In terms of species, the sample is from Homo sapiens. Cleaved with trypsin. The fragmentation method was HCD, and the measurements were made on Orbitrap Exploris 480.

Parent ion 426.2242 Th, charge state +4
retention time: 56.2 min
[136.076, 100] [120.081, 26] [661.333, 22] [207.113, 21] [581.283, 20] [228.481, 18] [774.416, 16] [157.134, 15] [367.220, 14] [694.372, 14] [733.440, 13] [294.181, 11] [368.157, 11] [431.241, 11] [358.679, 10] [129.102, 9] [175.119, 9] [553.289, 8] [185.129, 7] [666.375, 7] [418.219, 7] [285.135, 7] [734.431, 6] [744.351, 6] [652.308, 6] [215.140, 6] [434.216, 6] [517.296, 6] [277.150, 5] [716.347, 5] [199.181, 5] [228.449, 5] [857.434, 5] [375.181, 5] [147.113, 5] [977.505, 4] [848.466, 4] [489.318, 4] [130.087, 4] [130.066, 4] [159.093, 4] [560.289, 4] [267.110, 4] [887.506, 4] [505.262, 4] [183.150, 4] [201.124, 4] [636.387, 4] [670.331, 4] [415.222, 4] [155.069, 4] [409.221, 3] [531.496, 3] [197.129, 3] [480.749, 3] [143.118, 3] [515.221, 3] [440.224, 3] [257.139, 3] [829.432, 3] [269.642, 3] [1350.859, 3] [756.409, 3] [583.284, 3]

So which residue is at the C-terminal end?
It is lysine (K).

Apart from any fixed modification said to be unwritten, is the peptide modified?
Modifications to report: none.

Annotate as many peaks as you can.
147.11 is y1 +K | 294.18 is y2 +F | 431.24 is y3 +H | 560.29 is y4 +E | 661.33 is y5 +T | 774.42 is y6 +L | 887.51 is y7 +L | 129.10 is y1-H2O | 130.09 is y1-NH3 | 277.15 is y2-NH3 | 756.41 is y6-H2O | 207.11 is a2 | 197.13 is int(LT-H2O) | 215.14 is int(LT) | 257.14 is int(HF-CO) | 267.11 is int(EH) | 285.14 is int(HF) | 368.16 is int(TEH) | 418.22 is int(NRF) | 434.22 is int(YNR) | 581.28 is int(YNRF) | 120.08 is imm(F) | 136.08 is imm(Y)

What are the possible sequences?
AYNRFYLLTEHFK (firm, 99%)

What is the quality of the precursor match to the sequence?
The calculated value is m/z 426.2241, and the resulting error is +0.1 ppm.

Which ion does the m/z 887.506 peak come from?
m/z 887.506 is y7: the last 7 residues (LLTEHFK), charge 1+.